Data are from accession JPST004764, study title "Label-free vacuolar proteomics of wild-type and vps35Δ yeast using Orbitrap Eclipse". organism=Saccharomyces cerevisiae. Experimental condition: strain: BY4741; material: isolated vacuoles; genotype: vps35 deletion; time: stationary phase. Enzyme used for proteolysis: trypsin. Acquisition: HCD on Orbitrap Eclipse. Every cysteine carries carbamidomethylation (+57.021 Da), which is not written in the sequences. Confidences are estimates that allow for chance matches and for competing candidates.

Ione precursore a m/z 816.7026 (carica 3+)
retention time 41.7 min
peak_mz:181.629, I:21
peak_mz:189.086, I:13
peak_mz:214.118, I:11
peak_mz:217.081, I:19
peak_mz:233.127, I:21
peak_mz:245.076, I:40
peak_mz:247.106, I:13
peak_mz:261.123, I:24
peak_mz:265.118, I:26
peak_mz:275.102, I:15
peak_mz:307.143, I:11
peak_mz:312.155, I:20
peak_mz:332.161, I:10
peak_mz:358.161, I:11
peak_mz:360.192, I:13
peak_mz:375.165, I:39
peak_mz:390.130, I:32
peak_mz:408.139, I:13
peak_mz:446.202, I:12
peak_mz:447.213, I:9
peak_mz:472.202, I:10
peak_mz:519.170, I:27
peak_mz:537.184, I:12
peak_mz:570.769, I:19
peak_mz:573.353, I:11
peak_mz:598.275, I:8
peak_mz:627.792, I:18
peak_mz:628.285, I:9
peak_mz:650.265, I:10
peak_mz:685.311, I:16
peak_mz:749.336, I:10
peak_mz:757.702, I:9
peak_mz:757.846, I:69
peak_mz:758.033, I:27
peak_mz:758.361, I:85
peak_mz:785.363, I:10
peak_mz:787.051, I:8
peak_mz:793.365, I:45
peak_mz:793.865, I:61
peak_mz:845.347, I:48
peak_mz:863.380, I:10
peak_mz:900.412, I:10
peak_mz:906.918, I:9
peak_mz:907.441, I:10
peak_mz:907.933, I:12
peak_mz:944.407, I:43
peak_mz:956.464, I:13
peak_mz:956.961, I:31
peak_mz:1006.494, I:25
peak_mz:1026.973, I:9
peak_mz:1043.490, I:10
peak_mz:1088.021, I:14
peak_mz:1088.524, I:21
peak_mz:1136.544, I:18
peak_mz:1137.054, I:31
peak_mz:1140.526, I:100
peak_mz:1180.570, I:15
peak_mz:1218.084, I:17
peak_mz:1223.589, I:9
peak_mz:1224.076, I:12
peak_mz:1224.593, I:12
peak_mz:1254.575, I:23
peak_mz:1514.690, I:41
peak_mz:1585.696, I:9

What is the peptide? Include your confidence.
EYDELNVAPYNPVVCSGPHCK (almost certain, 99%)

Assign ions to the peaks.
ion	m/z
int. NV	214.118
int. DE-CO	217.081
int. PY-CO	233.127
int. DE	245.076
int. PY	261.123
a2	265.118
b2-H2O	275.102
y2	307.143
int. APY	332.161
int. DEL	358.161
int. PYN	375.165
b3-H2O	390.130
b3	408.139
int. APYN	446.202
int. DELN	472.202
b4-H2O	519.170
b4	537.184
y10(2+)	570.769
y5	598.275
y11(2+)	627.792
b5	650.265
y6	685.311
y13-NH3(2+)	749.336
y13(2+)	757.846
y14(2+)	793.365
y14(2+) isotope	793.865
y7	845.347
b7	863.380
y8	944.407
y17(2+)	956.464
y9	1043.490
y10	1140.526
y11	1254.575
y13	1514.690

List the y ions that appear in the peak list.
y2, y5, y6, y7, y8, y9, y10, y11, y13, y14 and y17.